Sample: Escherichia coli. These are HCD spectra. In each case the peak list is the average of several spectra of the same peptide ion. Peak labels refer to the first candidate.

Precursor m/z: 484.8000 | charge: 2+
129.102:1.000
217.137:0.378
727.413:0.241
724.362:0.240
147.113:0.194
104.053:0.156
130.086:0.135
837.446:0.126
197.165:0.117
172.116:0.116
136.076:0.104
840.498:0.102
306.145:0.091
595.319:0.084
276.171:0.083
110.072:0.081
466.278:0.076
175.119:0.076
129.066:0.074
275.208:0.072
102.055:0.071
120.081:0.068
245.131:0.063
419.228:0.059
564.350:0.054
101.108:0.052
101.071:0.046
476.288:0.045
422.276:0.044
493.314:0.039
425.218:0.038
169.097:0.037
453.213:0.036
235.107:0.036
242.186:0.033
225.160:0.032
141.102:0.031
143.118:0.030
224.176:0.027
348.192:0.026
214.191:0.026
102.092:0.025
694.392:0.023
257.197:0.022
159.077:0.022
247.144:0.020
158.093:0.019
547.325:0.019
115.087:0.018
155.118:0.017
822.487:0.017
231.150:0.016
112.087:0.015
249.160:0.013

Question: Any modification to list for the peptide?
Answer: No modification to report.

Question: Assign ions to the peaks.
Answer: 147.113 = y1 +K | 275.208 = y2 +K | 422.276 = y3 +F | 493.314 = y4 +A | 564.350 = y5 +A | 727.413 = y6 +Y | 840.498 = y7 +I | 242.186 = b2 +KI | 476.288 = b4 +YA | 547.325 = b5 +A | 694.392 = b6 +F | 822.487 = b7 +K | 129.102 = y1-18 | 130.086 = y1-17 | 257.197 = y2-18 | 224.176 = b2-18 | 225.160 = b2-17 | 101.108 = a1 | 214.191 = a2 | 306.145 = YAA internal | 348.192 = IYA internal | 419.228 = IYAA internal | 453.213 = YAAF internal | 120.081 = immonium F | 136.076 = immonium Y

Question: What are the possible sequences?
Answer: KIYAAFKK
How sure: 99%